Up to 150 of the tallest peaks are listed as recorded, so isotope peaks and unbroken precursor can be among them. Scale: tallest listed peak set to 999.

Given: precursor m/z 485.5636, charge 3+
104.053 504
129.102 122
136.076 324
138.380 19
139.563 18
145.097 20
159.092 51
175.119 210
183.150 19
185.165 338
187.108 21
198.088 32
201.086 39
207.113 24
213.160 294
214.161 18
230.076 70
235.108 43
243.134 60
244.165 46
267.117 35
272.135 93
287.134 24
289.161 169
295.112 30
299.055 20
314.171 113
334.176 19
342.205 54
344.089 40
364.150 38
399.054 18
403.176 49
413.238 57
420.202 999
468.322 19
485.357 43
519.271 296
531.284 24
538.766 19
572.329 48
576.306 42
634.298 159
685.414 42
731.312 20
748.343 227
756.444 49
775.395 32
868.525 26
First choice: VLEAYMNDVMNR - high
Elemental formula: C61H99N17O20S2
Organism: Nitrososphaera viennensis
Order taken from the database: V1-L2
Peak identities: 104.053 [M immonium]; 136.076 [Y immonium]; 175.119 [y1]; 185.165 [a2]; 201.086 [int. EA]; 207.113 [int. AY-CO]; 213.160 [b2]; 214.161 [b2 13C]; 230.076 [int. ND]; 235.108 [int. AY]; 243.134 [int. LE]; 267.117 [int. YM-CO]; 272.135 [y2-NH3]; 289.161 [y2]; 295.112 [int. YM]; 314.171 [int. LEA]; 342.205 [b3]; 364.150 [int. EAY]; 403.176 [y3-NH3]; 413.238 [b4]; 420.202 [y3]; 519.271 [y4]; 576.306 [b5]; 634.298 [y5]; 731.312 [y6-NH3]; 748.343 [y6]

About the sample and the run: organism=Nitrososphaera viennensis EN76. Sample details: strain: EN76; material: cells; treatment: copper limitation (TETA chelator); time: 13 days; extract: TRIzol protein extract. Digestion enzyme: trypsin. Acquired on Q Exactive Plus. Multiply charged fragments may be listed at their singly charged m/z, since the data were charge-deconvoluted.